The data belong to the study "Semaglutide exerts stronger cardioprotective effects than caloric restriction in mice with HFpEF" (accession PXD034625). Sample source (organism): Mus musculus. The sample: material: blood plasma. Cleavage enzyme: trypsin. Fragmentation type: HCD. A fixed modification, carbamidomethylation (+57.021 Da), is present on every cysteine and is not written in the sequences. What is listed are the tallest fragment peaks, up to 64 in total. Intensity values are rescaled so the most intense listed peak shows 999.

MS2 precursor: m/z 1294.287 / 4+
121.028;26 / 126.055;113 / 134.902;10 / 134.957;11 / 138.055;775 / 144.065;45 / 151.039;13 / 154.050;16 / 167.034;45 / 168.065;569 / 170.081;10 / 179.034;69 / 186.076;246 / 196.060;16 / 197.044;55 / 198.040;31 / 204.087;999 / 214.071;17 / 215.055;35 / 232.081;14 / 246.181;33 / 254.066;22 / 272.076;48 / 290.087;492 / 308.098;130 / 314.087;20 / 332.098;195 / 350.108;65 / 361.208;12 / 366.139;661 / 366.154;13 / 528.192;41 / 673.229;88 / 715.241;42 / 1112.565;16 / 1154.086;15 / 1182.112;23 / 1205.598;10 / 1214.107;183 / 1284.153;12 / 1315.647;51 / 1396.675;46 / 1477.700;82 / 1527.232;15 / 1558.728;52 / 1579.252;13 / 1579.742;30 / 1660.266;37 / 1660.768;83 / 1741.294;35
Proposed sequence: unknown